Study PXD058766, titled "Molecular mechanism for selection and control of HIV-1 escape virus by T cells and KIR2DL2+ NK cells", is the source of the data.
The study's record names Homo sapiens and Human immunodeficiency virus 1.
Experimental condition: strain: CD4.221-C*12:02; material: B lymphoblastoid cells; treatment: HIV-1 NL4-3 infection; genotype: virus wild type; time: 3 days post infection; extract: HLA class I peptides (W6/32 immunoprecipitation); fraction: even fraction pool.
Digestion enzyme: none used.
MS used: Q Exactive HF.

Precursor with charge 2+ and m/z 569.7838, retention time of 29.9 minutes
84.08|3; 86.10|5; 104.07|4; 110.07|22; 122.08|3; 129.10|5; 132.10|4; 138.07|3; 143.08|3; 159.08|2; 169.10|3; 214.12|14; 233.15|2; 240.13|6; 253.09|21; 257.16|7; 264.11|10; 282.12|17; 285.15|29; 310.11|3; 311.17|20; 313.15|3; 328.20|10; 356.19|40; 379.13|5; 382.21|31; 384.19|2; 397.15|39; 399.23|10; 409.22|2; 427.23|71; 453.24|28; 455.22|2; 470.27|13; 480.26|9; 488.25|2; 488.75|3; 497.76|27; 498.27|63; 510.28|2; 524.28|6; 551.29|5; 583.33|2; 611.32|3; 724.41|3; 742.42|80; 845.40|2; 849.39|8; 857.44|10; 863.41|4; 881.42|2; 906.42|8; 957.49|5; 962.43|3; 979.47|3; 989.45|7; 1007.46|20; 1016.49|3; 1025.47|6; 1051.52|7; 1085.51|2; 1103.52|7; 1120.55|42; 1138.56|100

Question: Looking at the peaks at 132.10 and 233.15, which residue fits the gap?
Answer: The two peaks differ by 101.05; this matches threonine (T), residue mass 101.05.

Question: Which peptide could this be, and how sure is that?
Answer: SGHDPRAQGTL
Match probability: 99%

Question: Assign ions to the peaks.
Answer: imm(L/I) at 86.10 | imm(H) at 110.07 | y1 at 132.10 | y2 at 233.15 | b3-H2O at 264.11 | b3 at 282.12 | int GHD at 310.11 | b4-H2O at 379.13 | b4 at 397.15 | y9-H2O 2+ at 488.75 | y9 2+ at 497.76 | int PRAQG at 510.28 | int PRAQGT at 611.32 | y7-H2O at 724.41 | y7 at 742.42 | b8 at 849.39 | y8 at 857.44 | b9 at 906.42 | a10 at 979.47 | b10-H2O at 989.45 | b10 at 1007.46 | y10 at 1051.52 | parent at 1138.56